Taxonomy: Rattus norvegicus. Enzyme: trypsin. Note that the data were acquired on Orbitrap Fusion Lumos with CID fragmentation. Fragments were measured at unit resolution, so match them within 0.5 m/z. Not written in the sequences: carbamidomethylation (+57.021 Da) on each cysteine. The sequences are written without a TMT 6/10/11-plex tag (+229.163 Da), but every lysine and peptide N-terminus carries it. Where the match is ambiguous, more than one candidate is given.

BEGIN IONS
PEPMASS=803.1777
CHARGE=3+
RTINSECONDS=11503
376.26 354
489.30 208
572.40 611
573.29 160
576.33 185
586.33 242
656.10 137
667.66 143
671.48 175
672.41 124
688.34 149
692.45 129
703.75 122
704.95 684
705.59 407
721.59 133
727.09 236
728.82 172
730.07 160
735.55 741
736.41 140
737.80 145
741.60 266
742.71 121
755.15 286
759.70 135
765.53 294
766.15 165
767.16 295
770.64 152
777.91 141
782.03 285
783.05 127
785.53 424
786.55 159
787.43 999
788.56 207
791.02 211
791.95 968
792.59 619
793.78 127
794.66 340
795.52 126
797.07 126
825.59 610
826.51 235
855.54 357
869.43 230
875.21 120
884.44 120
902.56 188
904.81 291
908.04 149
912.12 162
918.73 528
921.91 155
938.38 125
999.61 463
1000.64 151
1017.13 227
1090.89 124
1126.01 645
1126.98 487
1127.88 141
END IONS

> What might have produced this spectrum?
  GITALQADIKLPGVPVK	99%

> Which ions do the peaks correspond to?
791.95 = b11++, 735.55 = b10++, 704.95 = y9++, 572.40 = y3+ or b4+, 825.59 = y6+, 918.73 = y13++ or b14++, 999.61 = b8+, 376.26 = y1+, 826.51 = y6+ iso1, 1017.13 = b16++, 671.48 = y4+, 1000.64 = b8+ iso1

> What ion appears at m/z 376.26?
At m/z 376.26 the ion is y1+, which denotes the last residue (K), charge 1+.

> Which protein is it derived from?
Polyribonucleotide nucleotidyltransferase 1, mitochondrial (Pnpt1, G3V6G7), residues 553 to 569.